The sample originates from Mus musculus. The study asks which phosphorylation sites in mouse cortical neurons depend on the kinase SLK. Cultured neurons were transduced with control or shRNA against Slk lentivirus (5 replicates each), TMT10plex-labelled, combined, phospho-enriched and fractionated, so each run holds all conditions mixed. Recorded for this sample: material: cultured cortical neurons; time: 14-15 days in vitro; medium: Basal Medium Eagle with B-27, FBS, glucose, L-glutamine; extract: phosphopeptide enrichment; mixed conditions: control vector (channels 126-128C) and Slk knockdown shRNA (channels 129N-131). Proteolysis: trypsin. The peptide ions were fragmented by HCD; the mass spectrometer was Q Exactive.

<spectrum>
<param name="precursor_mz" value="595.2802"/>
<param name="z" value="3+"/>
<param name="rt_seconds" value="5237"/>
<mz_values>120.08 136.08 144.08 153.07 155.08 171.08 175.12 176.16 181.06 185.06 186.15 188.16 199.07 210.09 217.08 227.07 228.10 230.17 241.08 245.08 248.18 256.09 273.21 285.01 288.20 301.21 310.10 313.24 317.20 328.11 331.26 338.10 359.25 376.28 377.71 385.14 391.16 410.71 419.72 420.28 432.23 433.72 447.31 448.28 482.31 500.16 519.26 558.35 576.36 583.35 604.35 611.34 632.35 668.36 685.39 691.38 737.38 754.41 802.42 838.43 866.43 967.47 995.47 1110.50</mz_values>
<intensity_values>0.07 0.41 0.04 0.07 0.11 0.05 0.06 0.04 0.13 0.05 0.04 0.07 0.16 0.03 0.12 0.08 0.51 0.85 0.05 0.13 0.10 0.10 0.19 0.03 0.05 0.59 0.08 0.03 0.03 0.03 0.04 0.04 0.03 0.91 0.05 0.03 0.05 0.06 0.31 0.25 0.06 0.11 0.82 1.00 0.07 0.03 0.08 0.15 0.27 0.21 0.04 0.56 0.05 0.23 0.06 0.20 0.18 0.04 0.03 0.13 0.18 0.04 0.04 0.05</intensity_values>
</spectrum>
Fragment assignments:
120.08 Imm-F
136.08 Imm-Y
217.08 internal-ED-CO
227.07 internal-ED-H2O
230.17 whole tag
245.08 internal-ED
273.21 a1
301.21 b1
359.25 y1-NH3
376.28 y1
410.71 y5++
420.28 a2
447.31 y2
448.28 b2
558.35 y3-H2O
576.36 y3
583.35 a3
611.34 b3
668.36 b4
691.38 y4
737.38 b5-H3PO4
802.42 y5-H2O
866.43 b6-H3PO4
995.47 b7-H3PO4
1110.50 b8-H3PO4
Shortlist: {"(+229.16)-AFYGS(+79.97)EEDEAK(+229.16)": "very strong, 99%"}
Modifications: a TMT 6/10/11-plex tag on the N-terminus, phosphorylation on S5 and a TMT 6/10/11-plex tag on K11
Molecular formula: C70[13C]8H117N14[15N]2O29P
Calculated mass: 1782.8119 Da
Intensity explained: 71%
Organism: Mus musculus